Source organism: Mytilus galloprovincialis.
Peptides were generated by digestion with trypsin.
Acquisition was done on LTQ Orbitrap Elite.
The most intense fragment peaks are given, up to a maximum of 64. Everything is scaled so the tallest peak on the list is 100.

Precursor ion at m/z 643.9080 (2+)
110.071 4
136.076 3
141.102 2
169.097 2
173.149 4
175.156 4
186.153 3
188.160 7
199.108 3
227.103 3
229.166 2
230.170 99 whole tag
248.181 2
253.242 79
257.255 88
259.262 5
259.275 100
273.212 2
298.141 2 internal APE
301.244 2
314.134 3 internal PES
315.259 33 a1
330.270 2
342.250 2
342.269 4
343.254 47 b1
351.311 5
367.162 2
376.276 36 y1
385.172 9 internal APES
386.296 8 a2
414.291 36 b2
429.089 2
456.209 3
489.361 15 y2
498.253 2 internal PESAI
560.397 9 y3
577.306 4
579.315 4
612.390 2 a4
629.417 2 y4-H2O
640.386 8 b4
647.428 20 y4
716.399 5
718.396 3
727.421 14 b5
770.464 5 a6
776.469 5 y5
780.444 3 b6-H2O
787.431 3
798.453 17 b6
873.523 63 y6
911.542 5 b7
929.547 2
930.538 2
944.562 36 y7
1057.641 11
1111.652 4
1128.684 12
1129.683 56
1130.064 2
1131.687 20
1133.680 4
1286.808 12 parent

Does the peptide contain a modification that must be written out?
Yes, a TMT 6/10/11-plex tag on the N-terminus and a TMT 6/10/11-plex tag on K8.

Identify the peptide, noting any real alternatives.
[+229.1629]-IAPESAIK[+229.1629]
Match probability: 0.99

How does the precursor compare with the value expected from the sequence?
By calculation the m/z is 643.9078, which means an error of +0.2 ppm.

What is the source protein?
Solute carrier family 25 (Mitochondrial phosphate transporter), member 23/24/25/41 (MGAL_10B016271, A0A8B6GJA5), residues 354 to 361.